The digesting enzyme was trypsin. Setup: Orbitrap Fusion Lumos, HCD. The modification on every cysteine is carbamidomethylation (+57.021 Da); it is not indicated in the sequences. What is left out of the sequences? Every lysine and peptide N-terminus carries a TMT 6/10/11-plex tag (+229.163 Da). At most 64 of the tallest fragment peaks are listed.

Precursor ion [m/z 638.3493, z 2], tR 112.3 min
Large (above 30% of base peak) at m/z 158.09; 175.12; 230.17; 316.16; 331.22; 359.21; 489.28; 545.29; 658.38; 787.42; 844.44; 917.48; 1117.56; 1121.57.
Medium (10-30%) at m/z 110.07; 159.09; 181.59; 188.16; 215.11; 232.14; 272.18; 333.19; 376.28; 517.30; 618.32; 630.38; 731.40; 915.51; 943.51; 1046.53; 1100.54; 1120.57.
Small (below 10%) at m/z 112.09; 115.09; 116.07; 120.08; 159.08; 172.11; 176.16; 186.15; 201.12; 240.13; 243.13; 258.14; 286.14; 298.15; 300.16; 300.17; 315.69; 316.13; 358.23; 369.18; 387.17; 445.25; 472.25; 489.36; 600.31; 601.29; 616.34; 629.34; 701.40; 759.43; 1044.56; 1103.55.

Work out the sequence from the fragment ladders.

The neutral mass of the precursor (m/z 638.3493, 2+) is 1274.684 Da.

y series read C-terminus first; origin at water plus a proton (19.018):
y1 175.12: +156.10 = R
y2 232.14: +57.02 = G
y3 333.19: +101.05 = T
y 489.28: +156.09 = a mass that would fit R, or G + V
y 618.32: +129.04 = E
y 731.40: +113.08 = L/I
y 917.48: +186.08 = W
Intact peptide (MH+) less the final y ion: 358.21 = E with the terminal +229.16

b ladder, starting at 1.007 for a proton, read from the N-terminus:
b1 359.21: +358.20 = E with the terminal +229.16
b2 545.29: +186.08 = W
b3 658.38: +113.09 = L/I
b4 787.42: +129.04 = E
b5 844.44: +57.02 = G
b6 943.51: +99.07 = V
b7 1044.56: +101.05 = T
Remainder from the last b ion to MH+ minus water: 213.12 = a mass that would fit G + R, or N + V

Assigned peptide EWIEGVTGR, theoretical mass 1274.682 Da. Telling L from I takes more than these masses.

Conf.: 0.99
Fragment ions:
175.12 → y1
232.14 → y2
333.19 → y3
489.28 → y5
618.32 → y6
731.40 → y7
917.48 → y8
359.21 → b1
545.29 → b2
658.38 → b3
787.42 → b4
844.44 → b5
943.51 → b6
1044.56 → b7
158.09 → y1-NH3
215.11 → y2-NH3
316.16 → y3-NH3
472.25 → y5-NH3
600.31 → y6-H2O
601.29 → y6-NH3
331.22 → a1
517.30 → a2
630.38 → a3
759.43 → a4
915.51 → a6
629.34 → precursor-H2O++
159.08 → int. TG
201.12 → int. VT
240.13 → int. GVT-H2O
243.13 → int. IE
258.14 → int. GVT
272.18 → int. WI-CO
286.14 → int. EGV
300.16 → int. IEG
300.17 → int. WI
112.09 → imm. R-NH3
159.09 → imm. W
230.17 → cleaved tag